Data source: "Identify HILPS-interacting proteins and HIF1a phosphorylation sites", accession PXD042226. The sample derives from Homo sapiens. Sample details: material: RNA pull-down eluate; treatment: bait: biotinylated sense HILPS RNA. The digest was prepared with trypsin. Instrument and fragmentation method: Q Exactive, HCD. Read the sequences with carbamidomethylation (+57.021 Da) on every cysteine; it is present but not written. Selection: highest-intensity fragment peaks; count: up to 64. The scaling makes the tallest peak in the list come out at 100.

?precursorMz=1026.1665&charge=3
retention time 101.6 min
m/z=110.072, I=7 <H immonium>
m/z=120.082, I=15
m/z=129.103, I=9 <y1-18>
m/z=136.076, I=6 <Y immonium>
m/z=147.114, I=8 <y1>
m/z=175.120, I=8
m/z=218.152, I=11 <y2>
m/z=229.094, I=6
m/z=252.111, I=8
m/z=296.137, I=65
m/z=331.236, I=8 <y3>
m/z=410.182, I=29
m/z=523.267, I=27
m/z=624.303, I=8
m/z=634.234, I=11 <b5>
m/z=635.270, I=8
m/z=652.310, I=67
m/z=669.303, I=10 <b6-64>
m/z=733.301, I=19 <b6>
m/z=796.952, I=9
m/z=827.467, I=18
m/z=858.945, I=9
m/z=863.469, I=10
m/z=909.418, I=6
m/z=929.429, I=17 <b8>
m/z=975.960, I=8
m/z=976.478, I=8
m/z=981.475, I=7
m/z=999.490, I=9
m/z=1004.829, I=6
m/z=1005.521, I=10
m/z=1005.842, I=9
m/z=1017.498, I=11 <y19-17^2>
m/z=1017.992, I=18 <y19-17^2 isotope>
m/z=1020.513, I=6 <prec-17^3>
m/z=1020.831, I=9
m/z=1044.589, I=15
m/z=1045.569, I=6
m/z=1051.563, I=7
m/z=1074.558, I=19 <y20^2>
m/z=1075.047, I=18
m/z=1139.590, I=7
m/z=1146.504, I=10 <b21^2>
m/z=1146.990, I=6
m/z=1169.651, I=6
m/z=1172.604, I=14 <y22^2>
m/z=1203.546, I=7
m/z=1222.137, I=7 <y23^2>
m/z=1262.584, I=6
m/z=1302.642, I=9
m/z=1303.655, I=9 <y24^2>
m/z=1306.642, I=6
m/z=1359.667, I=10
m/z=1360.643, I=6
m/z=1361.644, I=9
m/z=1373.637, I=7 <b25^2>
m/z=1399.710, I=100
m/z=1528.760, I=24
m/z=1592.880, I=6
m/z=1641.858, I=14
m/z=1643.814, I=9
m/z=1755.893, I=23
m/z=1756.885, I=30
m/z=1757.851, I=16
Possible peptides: {"M(+15.99)ADHYVPVPGGPNNNNYANVELILDIAK + a sodium ion in place of a proton (+21.982 Da) (site open)": "less likely, 30%", "MADH(+15.99)YVPVPGGPNNNNYANVELILDIAK, carrying a sodium ion in place of a proton (+21.982 Da) at an undetermined site": "less likely, 10%"}
The peaks do not settle the modification site.